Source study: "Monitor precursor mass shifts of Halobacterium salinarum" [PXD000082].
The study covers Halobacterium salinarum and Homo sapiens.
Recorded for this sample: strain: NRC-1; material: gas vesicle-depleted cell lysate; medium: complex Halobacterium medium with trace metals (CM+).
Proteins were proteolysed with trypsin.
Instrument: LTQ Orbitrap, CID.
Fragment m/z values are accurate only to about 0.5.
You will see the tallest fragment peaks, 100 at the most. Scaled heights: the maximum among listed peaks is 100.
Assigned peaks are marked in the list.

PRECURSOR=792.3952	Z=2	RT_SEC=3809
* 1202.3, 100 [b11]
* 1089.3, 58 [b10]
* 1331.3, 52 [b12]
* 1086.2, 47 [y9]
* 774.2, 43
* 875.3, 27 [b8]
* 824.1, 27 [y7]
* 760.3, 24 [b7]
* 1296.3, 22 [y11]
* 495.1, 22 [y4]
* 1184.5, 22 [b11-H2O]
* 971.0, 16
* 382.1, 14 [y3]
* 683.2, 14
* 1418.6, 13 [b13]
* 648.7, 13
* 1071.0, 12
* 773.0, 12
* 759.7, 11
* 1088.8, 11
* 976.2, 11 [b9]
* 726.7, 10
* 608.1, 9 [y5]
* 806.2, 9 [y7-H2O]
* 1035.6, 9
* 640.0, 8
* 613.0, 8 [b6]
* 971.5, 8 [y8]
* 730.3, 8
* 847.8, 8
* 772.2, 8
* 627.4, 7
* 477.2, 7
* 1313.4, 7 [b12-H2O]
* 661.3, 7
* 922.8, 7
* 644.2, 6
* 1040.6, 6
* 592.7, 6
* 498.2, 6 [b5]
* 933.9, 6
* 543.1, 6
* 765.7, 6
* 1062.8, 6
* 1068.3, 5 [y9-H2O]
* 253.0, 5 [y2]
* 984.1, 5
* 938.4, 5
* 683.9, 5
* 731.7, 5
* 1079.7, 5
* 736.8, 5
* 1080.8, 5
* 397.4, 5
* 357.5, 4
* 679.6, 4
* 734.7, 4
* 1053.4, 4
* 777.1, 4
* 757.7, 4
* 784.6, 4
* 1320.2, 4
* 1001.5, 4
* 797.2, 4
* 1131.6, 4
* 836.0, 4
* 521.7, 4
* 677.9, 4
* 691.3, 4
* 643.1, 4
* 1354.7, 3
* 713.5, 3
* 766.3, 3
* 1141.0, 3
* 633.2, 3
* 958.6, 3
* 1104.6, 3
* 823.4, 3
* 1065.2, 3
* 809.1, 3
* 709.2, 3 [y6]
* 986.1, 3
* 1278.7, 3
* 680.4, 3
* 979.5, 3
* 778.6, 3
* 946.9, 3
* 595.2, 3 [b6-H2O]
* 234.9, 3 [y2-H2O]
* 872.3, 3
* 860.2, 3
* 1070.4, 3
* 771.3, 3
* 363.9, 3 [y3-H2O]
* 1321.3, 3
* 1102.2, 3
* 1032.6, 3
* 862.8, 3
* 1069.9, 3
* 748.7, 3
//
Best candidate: SLSPIDFDTIIESF 99%
Formula: C73H110N14O25; Precursor mass error: -0.5 ppm; Share of listed intensity explained: 54%; Backbone bonds with an ion: 10 of 13; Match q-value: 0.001; Observed mass: 1582.776 Da; Peptide ends: one end was not made by the enzyme